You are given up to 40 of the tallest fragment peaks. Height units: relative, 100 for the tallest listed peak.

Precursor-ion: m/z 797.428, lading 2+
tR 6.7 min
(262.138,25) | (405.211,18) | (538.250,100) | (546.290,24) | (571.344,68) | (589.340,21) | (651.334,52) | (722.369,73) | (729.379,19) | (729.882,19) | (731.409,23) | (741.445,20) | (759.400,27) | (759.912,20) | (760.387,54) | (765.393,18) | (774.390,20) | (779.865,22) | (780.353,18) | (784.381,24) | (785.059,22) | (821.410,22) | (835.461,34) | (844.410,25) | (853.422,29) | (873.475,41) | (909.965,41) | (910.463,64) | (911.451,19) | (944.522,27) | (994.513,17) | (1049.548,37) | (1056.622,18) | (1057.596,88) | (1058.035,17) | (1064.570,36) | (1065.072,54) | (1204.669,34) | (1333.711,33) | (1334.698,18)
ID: GLNFLDVLALFEKD (90%)
Mods: none
Elemental formula: C75H116N16O22
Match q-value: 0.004
Precursor neutral mass: 1592.841 Da
Peaks accounted for: 262.14 [y2] | 538.25 [y4] | 651.33 [y5] | 722.37 [y6] | 835.46 [y7] | 1049.55 [y9] | 759.40 [b7] | 759.91 [y13-H2O++] | 731.41 [a7] | 405.21 [internal FEK]

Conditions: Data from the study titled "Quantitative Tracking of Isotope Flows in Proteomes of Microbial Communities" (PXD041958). Chemoautotrophic acid mine drainage biofilms grown in laboratory bioreactors with (15NH4)2SO4 as nitrogen source; whole-cell protein extract digested and analysed by LC-MS/MS on an LTQ Orbitrap Velos with Orbitrap MS2. Digestion was done with trypsin. The fragmentation method was CID, and the measurements were made on LTQ Orbitrap Velos.